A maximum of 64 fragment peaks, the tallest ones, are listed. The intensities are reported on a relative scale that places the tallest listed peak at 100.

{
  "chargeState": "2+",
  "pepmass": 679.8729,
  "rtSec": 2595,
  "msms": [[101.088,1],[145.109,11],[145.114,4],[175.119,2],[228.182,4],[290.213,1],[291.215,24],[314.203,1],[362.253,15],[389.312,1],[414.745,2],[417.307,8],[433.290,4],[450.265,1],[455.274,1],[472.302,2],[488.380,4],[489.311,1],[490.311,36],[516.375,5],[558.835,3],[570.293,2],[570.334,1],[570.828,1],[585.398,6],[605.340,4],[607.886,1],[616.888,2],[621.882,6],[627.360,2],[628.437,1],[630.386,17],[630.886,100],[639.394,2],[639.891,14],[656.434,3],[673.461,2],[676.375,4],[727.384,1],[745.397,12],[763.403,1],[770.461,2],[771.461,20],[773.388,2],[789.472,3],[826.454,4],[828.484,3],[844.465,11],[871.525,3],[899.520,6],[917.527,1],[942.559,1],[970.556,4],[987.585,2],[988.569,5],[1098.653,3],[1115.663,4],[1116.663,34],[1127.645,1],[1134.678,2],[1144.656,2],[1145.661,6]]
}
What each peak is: 291.215 = y1+ +K[+144.1021], 362.253 = y2+ +A, 433.290 = y3+ +A, 490.311 = y4+ +G, 605.340 = y5+ +D, 676.375 = y6+ +A, 417.307 = b1+ +[+144.1021]-K[+144.1021], 516.375 = b2+ +V, 472.302 = y4-H2O+, 745.397 = y7-H3PO4+, 844.465 = y8-H3PO4+, 585.398 = b3-H3PO4+, 656.434 = b4-H3PO4+, 771.461 = b5-H3PO4+, 828.484 = b6-H3PO4+, 414.745 = b6-H3PO4++, 899.520 = b7-H3PO4+, 450.265 = b7-H3PO4++, 970.556 = b8-H3PO4+, 389.312 = a1+, 488.380 = a2+, 630.886 = precursor-H3PO4++, 145.109 = cleaved tag
Best hit: [+144.1021]-K[+144.1021]VS[+79.9663]ADGAAK[+144.1021]
Reliability: secure
Calculated mass: 1357.7332 Da; Error: -1.4 ppm; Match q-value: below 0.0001; Protein's organism: Mus musculus; Measured neutral mass: 1357.731 Da

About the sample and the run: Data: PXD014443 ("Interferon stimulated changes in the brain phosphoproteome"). Species of origin: Mus musculus. The sample: material: primary astrocytes; extract: singly phosphorylated peptides; fraction: 2. The peptides come from proteins digested with trypsin. Mass spectrometer: Q Exactive.